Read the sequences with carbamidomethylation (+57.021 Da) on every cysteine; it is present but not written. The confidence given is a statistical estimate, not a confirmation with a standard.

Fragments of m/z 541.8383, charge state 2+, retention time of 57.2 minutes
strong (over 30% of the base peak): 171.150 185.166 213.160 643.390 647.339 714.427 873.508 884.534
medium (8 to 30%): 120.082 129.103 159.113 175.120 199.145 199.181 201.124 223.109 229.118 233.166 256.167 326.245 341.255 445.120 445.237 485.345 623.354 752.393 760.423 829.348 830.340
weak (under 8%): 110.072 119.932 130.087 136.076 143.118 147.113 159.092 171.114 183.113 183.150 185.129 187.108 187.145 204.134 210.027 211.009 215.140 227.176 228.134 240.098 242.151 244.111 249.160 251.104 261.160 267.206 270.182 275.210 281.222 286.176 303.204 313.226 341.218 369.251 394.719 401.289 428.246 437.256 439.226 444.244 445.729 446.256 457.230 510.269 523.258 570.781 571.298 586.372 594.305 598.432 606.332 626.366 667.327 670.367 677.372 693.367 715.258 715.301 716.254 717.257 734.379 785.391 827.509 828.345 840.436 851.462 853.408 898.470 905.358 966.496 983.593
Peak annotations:
mz,ion
175.120,y1
401.289,y3
586.372,y5
643.390,y6
714.427,y7
827.509,y8
884.534,y9
983.593,y10
199.145,b2
256.167,b3
369.251,b4
626.366,y6-NH3
171.150,a2
341.255,a4
242.151,internal GLA
270.182,internal VGL
341.218,internal VGLA
Candidates, best first:
1. VVGLAGNAILR (confidence 99%)
PTMs: none; Theoretical neutral mass: 1081.6608 Da; Matched intensity: 37%; Backbone bonds with an ion: 8 of 10; Protein match: Neutrophil gelatinase-associated lipocalin (LCN2, P80188); Position in protein: 53-63; Measured neutral mass: 1081.662 Da; Peptide ends: one end was not made by the enzyme; Order not fixed by the main ion series: N7-A8

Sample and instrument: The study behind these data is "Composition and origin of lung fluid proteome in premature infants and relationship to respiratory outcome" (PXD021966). The sample material stems from Homo sapiens. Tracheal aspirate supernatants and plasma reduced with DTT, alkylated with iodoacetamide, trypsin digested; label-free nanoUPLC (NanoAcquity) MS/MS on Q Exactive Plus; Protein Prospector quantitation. Sample details: material: tracheal aspirate; clinical group: intubated premature infant with lung injury. Digestion protease: trypsin. MS2 fragmentation method: HCD.